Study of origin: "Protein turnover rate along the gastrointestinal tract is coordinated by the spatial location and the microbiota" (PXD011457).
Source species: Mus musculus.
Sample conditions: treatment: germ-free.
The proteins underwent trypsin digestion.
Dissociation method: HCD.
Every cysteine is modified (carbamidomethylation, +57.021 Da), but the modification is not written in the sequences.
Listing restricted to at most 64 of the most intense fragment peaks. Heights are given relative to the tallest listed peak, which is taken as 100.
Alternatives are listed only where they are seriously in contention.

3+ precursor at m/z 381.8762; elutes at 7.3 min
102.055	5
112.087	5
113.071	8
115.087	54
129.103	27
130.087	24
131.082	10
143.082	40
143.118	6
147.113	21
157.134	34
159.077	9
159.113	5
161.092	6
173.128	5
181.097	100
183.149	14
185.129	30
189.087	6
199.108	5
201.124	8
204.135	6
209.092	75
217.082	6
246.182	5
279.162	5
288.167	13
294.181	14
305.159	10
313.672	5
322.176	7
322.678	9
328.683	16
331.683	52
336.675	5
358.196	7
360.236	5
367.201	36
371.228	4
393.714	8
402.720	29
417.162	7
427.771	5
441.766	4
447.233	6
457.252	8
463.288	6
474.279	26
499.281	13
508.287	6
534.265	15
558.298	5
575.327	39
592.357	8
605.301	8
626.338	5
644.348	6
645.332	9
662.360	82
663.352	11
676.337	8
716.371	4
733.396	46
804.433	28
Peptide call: EPIAASTNRGK
Chance of being right: 0.99
Modifications: none
Formula: C47H82N16O17
Intensity explained: 73%
Protein match: Spectrin alpha chain, non-erythrocytic 1 (Sptan1, P16546)
Observed mass: 1142.607 Da
What each peak is: y1 (147.113); y2 (204.135); y3 (360.236); y4 (474.279); y5 (575.327); y5++ (288.167); y6 (662.360); y6++ (331.683); y7 (733.396); y7++ (367.201); y8 (804.433); y8++ (402.720); y1-H2O (129.103); y1-NH3 (130.087); y4-NH3 (457.252); y5-NH3 (558.298); y5-H2O++ (279.162); y6-H2O (644.348); y6-NH3 (645.332); y6-H2O++ (322.678); y7-NH3 (716.371); y7-H2O++ (358.196); y8-H2O++ (393.714); y10-NH3++ (499.281); b2-H2O (209.092); b3-H2O (322.176); a1 (102.055); a2 (199.108); internal-AA-CO (115.087); internal-AS-CO (131.082); internal-AA (143.082); internal-IA-CO (157.134); internal-AS (159.077); internal-ST-CO (161.092); internal-IA (185.129); internal-ST (189.087); immonium R-NH3 (112.087)